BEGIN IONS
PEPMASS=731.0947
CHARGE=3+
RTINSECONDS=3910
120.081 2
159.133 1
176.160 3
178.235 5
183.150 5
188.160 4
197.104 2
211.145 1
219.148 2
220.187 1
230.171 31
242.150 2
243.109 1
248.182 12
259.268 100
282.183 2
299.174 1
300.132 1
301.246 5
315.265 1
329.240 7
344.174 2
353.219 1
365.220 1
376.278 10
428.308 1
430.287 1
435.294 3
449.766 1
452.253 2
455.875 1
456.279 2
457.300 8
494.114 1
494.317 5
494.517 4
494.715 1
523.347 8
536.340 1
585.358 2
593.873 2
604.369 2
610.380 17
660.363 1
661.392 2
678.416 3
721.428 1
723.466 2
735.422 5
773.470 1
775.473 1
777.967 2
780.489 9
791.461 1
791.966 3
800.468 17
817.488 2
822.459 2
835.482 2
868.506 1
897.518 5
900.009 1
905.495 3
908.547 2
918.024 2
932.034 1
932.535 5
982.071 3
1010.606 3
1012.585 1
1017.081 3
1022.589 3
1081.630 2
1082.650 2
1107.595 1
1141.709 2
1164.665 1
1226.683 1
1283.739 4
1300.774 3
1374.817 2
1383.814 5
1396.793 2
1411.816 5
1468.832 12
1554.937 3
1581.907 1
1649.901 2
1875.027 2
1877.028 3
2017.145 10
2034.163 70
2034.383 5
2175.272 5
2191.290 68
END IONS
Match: (tmt)-VQFGRPIAANQGISFK(tmt)
P(correct): 0.99
Other contenders: nothing close
Modifications: a TMT 6/10/11-plex tag on the N-terminus and a TMT 6/10/11-plex tag on K16; Theoretical neutral mass: 2190.2679 Da; Mass error: -2.6 ppm; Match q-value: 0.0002; From protein: Acyl-CoA dehydrogenase (mmgC, P45857); Residues: 267-282; Order taken from the database: P6-I7
Ion assignments: 120.08: imm(F), 230.17: tag ion, 282.18: internal-PIA, 299.17: internal-QGI, 300.13: internal-NQG, 301.25: a1, 329.24: b1, 353.22: internal-PIAA, 376.28: y1, 457.30: b2, 523.35: y2, 585.36: b9^2, 604.37: b3, 610.38: y3, 661.39: b4, 723.47: y4, 780.49: y5, 791.46: b13^2, 800.47: b5-NH3, 817.49: b5, 897.52: b6-NH3, 908.55: y6, 932.03: y15^2, 1010.61: b7-NH3, 1022.59: y7, 1164.67: y9, 1283.74: b10, 1383.81: a11, 1411.82: b11, 1468.83: b12, 1581.91: b13, 2191.29: parent

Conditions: In terms of species, the sample is from Bacillus subtilis PY79. The sample: strain: PY79; material: mature spores; extract: high pH reversed-phase peptide fraction; fraction: 8. Protein cleavage by trypsin. Measurements were performed with Orbitrap Fusion as the instrument.